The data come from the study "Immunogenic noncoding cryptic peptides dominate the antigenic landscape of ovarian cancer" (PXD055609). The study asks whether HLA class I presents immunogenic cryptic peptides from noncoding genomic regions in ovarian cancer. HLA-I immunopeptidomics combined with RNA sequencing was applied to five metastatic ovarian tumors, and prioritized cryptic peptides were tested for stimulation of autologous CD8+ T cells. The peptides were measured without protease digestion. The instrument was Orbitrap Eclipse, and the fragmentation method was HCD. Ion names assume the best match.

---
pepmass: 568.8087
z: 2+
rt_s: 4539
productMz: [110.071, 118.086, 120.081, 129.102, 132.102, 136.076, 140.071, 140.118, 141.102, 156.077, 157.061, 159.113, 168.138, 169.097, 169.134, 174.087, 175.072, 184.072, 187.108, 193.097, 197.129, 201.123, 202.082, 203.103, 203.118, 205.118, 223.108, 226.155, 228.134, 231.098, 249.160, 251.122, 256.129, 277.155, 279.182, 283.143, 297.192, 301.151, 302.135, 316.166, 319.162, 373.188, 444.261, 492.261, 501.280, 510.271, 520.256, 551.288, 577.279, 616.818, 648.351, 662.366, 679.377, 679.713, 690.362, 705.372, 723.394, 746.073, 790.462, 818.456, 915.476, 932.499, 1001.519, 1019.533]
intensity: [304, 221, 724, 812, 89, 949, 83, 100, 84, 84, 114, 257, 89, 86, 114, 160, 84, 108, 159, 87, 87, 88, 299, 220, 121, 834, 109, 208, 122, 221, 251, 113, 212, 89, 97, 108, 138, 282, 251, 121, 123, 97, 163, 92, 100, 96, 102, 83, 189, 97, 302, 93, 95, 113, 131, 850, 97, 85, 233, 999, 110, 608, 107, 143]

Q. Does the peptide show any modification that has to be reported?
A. Nope.

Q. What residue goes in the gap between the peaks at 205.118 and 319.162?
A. The distance between the peaks is 114.044, which fits the residue mass of asparagine (N), 114.043.

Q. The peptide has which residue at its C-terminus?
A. V = valine.

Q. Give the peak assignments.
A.
y1 118.086
y2 205.118
y3 319.162
b2 226.155
b3 297.192
b4 444.261
b5 501.280
b6 648.351
b7 705.372
b8 818.456
b9 932.499
b10 1019.533
b10 2+ 510.271
y2-H2O 187.108
y3-H2O 301.151
y3-NH3 302.135
b3-H2O 279.182
b6-NH3 2+ 316.166
b9-NH3 915.476
b10-H2O 1001.519
a8 790.462
PA-CO internal 141.102
PA internal 169.097
NS-CO internal 174.087
NS-H2O internal 184.072
NS internal 202.082
IN internal 228.134
PAFG internal 373.188
PAFGF internal 520.256
PAFGFG internal 577.279
imm F 120.081

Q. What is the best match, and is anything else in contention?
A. {"KPAFGFGINSV": 0.99}

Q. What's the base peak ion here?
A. That's b8 at m/z 818.456, in other words the first 8 residues (KPAFGFGI), charge 1+.

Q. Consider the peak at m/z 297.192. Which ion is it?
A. Peak m/z 297.192 -> b3: the first 3 residues (KPA), charge 1+.

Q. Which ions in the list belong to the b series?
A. b2, b3, b4, b5, b6, b7, b8, b9 and b10.

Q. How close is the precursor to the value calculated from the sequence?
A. The calculated m/z equals 568.8086; accordingly, the error equals +0.2 ppm.